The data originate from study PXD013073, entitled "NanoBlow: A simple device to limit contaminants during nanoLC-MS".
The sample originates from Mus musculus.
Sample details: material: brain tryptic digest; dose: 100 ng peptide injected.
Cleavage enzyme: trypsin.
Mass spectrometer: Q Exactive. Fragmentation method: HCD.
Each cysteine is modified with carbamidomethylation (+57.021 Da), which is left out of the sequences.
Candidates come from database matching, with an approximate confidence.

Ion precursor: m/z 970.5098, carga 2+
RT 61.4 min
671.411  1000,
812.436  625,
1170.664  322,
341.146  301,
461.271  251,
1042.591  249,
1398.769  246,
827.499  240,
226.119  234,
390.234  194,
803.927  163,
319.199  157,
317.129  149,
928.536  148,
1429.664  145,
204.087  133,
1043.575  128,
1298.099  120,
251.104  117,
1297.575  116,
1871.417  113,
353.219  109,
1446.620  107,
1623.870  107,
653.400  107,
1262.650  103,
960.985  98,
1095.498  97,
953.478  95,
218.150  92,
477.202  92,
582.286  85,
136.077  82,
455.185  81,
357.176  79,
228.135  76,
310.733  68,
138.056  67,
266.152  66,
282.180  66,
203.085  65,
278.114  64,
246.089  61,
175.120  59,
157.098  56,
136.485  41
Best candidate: AMNPQDLQNTGVPIAATAK - very strong, 99%
PTMs: none
Formula: C82H138N24O28S
Protein's organism: Mus musculus
Observed mass: 1939.005 Da
Residues the ladder does not order: A1-M2, P4-Q5, D6-L7, G11-V12, P13-I14, A18-K19
Peak annotations:
m/z 157.098: GV internal
m/z 203.085: b2
m/z 218.150: y2
m/z 226.119: PQ internal
m/z 246.089: MN internal
m/z 282.180: PIA internal
m/z 317.129: b3
m/z 319.199: y3
m/z 341.146: PQD internal
m/z 353.219: PIAA internal
m/z 357.176: QDL internal
m/z 390.234: y4
m/z 455.185: NPQD internal
m/z 461.271: y5
m/z 582.286: PQDLQ internal
m/z 653.400: y7-H2O
m/z 671.411: y7
m/z 803.927: y16-NH3 2+
m/z 812.436: y16 2+
m/z 827.499: y9
m/z 928.536: y10
m/z 1042.591: y11
m/z 1095.498: b10-H2O
m/z 1170.664: y12
m/z 1398.769: y14
m/z 1623.870: y16